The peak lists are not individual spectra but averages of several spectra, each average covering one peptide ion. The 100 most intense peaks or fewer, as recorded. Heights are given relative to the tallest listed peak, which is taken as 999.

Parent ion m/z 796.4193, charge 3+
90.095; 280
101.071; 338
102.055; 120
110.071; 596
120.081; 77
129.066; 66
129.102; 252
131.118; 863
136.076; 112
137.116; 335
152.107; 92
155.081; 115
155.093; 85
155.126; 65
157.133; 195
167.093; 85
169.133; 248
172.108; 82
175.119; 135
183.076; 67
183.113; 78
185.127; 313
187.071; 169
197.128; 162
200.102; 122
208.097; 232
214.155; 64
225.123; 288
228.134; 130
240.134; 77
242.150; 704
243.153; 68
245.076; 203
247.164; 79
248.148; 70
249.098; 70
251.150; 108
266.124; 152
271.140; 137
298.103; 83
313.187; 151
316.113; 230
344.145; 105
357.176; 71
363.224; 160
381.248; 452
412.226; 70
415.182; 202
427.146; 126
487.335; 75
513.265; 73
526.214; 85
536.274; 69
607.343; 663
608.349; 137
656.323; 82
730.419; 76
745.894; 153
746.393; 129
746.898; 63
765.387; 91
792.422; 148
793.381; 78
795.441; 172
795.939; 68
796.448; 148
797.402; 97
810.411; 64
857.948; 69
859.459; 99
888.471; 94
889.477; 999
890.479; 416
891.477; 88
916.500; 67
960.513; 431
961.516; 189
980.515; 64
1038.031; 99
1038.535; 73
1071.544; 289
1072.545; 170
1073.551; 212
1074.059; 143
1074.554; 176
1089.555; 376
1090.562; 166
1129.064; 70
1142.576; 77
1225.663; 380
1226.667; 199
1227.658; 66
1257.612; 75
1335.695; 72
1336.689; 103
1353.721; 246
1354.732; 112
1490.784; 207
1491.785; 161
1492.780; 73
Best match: LQADEVQLHQK(+8)EAPGQPEPVR(+10) - 99%
Chemical formula: C90[13C]12H165N25[15N]6O34
Theoretical neutral mass: 2386.2360 Da
Explained intensity: 70%
Cleavages seen: 14 of 20
Order not shown by the fragments: L1-Q2, E5-V6, Q7-L8, G15-Q16, P17-E18, P19-V20
Peak identities:
ion	m/z
y1	185.127
y3	381.248
y5	607.343
y7	792.422
y8	889.477
y9	960.513
y10	1089.555
y11	1225.663
y12	1353.721
y13	1490.784
y13^2+	745.894
y17^2+	980.515
y18^2+	1038.031
y19^2+	1073.551
b2	242.150
b3	313.187
b6	656.323
y10-18	1071.544
y10-18^2+	536.274
y12-17	1336.689
y15-17^2+	857.948
y20-17^2+	1129.064
b2-17	225.123
a2	214.155
internal PG	155.081
internal PV-28	169.133
internal QA-28	172.108
internal AD	187.071
internal PV	197.128
internal QA	200.102
internal VQ	228.134
internal DE	245.076
internal LH	251.150
internal HQ	266.124
internal ADE-18	298.103
internal ADE	316.113
internal DEV	344.145
internal EVQ	357.176
internal ADEV	415.182
immonium Q	101.071
immonium E	102.055
immonium H	110.071
b2 iso1	243.153
y5 iso1	608.349
y13^2+ iso1	746.393
y13^2+ iso2	746.898
y8 iso1	890.479
y8 iso2	891.477
y9 iso1	961.516
y18^2+ iso1	1038.535
y10-18 iso1	1072.545
y19^2+ iso1	1074.059
y19^2+ iso2	1074.554
y10 iso1	1090.562
y11 iso1	1226.667
y11 iso2	1227.658
y12 iso1	1354.732
y13 iso1	1491.785
y13 iso2	1492.780

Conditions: In terms of species, the sample is from Escherichia coli. Fragmentation technique: HCD.